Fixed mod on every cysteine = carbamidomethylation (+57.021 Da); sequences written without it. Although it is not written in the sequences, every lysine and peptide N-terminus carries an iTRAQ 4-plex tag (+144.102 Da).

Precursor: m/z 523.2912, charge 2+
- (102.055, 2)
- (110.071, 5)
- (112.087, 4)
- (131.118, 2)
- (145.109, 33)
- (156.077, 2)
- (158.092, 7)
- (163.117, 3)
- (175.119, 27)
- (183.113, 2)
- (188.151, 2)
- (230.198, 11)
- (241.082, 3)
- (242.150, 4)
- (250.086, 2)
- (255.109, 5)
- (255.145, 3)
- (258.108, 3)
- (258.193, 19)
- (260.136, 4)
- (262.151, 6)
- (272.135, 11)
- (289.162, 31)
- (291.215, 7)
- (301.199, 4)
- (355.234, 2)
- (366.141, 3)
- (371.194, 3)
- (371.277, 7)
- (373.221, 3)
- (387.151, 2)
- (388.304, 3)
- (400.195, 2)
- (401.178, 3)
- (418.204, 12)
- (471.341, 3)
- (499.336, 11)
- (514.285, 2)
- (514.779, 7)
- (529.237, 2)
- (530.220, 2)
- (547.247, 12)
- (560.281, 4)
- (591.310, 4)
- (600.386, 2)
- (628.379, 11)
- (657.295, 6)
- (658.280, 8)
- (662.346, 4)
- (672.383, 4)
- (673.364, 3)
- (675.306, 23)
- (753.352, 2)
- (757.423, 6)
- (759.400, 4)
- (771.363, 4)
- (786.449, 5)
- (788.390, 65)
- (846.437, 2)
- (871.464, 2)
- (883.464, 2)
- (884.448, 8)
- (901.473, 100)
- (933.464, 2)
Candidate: LLQEENR
Match confidence: high, 98%
Modified residues: only the fixed ones
Chemical formula: C41[13C]3H76N13[15N]O15
Calculated mass: 1044.5686 Da
Cleavages seen: 6 of 6
Identified fragments:
m/z 102.055: imm E
m/z 112.087: imm R-NH3
m/z 145.109: cleaved tag
m/z 158.092: y1-NH3
m/z 175.119: y1
m/z 230.198: a1
m/z 242.150: internal-LQ
m/z 258.108: internal-QE
m/z 258.193: b1
m/z 272.135: y2-NH3
m/z 289.162: y2
m/z 371.194: internal-LQE
m/z 371.277: b2
m/z 387.151: internal-QEE
m/z 400.195: y3-H2O
m/z 401.178: y3-NH3
m/z 418.204: y3
m/z 471.341: a3
m/z 499.336: b3
m/z 514.285: p-H2O++
m/z 514.779: p-NH3++
m/z 529.237: y4-H2O
m/z 530.220: y4-NH3
m/z 547.247: y4
m/z 600.386: a4
m/z 628.379: b4
m/z 657.295: y5-H2O
m/z 658.280: y5-NH3
m/z 675.306: y5
m/z 757.423: b5
m/z 771.363: y6-NH3
m/z 788.390: y6
m/z 871.464: b6

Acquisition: Species of origin: Mus musculus. The sample: material: sperm; itraq mix: Cmtm4 knockout and wild type. Peptides were produced with trypsin as the protease. Tandem mass spectra were obtained on Q Exactive.